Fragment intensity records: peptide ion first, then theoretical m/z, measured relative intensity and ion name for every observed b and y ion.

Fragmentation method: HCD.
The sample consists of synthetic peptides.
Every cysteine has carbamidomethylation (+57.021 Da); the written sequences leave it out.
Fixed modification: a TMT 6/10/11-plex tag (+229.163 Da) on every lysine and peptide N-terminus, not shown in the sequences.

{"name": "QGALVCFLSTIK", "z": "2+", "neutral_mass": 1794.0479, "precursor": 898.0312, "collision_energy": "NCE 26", "msms": [[376.276, 100, "y1"], [698.440, 82, "b5"], [1097.623, 81, "y7"], [599.371, 60, "b4"], [358.229, 56, "b1"], [677.440, 49, "y4"], [1437.834, 48, "y11"], [1196.691, 44, "y8"], [486.287, 42, "b3"], [1118.623, 35, "b8"], [858.471, 33, "b6"], [937.592, 32, "y6"], [1309.775, 31, "y9"], [790.524, 26, "y5"], [1005.539, 26, "b7"], [489.360, 24, "y2"], [1419.787, 24, "b11"], [590.407, 23, "y3"], [415.250, 17, "b2"], [1306.703, 16, "b10"], [1205.655, 15, "b9"], [1380.812, 11, "y10"]]}

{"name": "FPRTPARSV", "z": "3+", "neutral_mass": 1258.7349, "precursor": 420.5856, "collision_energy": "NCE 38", "msms": [[377.239, 100, "b1"], [529.309, 74, "y5"], [315.700, 39, "b3^2+"], [450.269, 21, "b6^2+"], [442.259, 20, "y8^2+"], [432.257, 19, "y4"], [630.357, 18, "y6"], [265.158, 17, "y5^2+"], [366.224, 17, "b4^2+"], [205.118, 13, "y2"], [118.086, 10, "y1"], [361.219, 5, "y3"], [474.291, 3, "b2"], [393.733, 2, "y7^2+"], [414.750, 2, "b5^2+"], [528.319, 2, "b7^2+"]]}

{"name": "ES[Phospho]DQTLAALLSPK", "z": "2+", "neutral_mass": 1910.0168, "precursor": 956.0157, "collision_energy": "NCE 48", "msms": [[473.328, 100, "y2"], [376.276, 78, "y1"], [359.213, 62, "b1"], [560.361, 20, "y3"]]}